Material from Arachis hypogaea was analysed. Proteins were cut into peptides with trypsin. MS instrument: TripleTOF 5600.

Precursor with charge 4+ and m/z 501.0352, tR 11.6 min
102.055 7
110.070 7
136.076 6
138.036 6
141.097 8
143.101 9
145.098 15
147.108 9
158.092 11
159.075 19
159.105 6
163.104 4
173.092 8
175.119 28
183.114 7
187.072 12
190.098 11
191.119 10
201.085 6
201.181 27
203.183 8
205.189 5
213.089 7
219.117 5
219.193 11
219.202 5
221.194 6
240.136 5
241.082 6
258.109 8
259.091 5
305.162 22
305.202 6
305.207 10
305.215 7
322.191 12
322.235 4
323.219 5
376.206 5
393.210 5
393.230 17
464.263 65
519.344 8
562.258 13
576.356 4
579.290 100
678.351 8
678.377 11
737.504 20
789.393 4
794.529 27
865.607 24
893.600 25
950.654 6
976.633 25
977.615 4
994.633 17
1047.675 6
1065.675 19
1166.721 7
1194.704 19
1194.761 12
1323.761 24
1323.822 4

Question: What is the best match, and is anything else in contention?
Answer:
* [iTRAQ8plex]-K[iTRAQ8plex]GVTAEEVN[Deamidated]AAFR 98%

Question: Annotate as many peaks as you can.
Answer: 102.055 imm(E); 145.098 int. TA-28; 158.092 y1-17; 159.075 int. N[Deamidated]A-28; 173.092 int. TA; 175.119 y1; 187.072 int. N[Deamidated]A; 201.085 int. AE; 241.082 int. EE-18; 258.109 int. N[Deamidated]AA; 259.091 int. EE; 305.162 y2-17; 322.191 y2; 393.230 y3; 464.263 y4; 562.258 y5-17; 579.290 y5; 678.351 y6; 737.504 b1; 789.393 y7-18; 794.529 b2; 865.607 a3; 893.600 b3; 976.633 b4-18; 977.615 b4-17; 994.633 b4; 1047.675 b5-18; 1065.675 b5; 1323.761 b7

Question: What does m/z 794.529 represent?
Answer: m/z 794.529 is identified as b2, representing the first 2 residues (KG), charge 1+.

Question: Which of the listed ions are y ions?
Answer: y1, y2, y3, y4, y5 and y6.

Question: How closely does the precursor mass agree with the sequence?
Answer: Compared with the calculated m/z (501.0361), the error amounts to -1.8 ppm.